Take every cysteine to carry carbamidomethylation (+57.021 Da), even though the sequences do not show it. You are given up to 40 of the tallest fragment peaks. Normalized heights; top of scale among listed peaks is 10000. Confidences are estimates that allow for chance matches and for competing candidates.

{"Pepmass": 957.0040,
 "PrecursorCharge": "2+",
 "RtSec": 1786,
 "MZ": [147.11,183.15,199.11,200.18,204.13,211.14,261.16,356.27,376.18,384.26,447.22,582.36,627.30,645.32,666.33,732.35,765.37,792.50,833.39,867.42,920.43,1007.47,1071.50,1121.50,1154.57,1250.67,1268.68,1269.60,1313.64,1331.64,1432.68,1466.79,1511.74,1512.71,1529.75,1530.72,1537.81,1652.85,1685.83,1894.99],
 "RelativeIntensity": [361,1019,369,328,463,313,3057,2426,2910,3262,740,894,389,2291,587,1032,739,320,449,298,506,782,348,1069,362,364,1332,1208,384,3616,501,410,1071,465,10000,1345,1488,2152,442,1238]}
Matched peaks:
y1	147.11
internal PT	199.11
a2	200.18
y2	204.13
b2-NH3	211.14
y3	261.16
a4	356.27
y4	376.18
b4	384.26
y5	447.22
b6	582.36
y7-H2O	627.30
y7	645.32
y14(2+)	666.33
y8	732.35
y16(2+)	765.37
b8	792.50
y9	833.39
y10	920.43
y11	1007.47
y12	1121.50
b13-H2O	1250.67
b13	1268.68
y14-H2O	1313.64
y14	1331.64
y15	1432.68
b15	1466.79
y16-H2O	1511.74
y16-NH3	1512.71
y16	1529.75
b16	1537.81
b17	1652.85
y18	1685.83
Peptide: KVGVPTPINSSTSPTAN[+0.9840]GGK (99%)
Chemical formula: C81H137N23O30 | Theoretical neutral mass: 1911.9902 Da | Intensity explained: 89% | Bonds covered: 15 of 19 | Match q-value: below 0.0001 | Source protein: Protein phosphatase PP2A regulatory subunit B (SMACR_04241, A0A8S8ZUE0) | Organism: Sordaria macrospora | Neutral mass: 1911.993 Da | Residues the ladder does not order: K1-V2, G3-V4, P7-I8, P14-T15

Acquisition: Taxon: Sordaria macrospora. Conditions of this sample: strain: R19027 (wild type); genotype: wild type; genome: PRJNA391581; material: mycelium; time: 7 days; medium: BMM liquid medium; method: trypsin digestion, pH 8. Proteins were subjected to digestion with trypsin.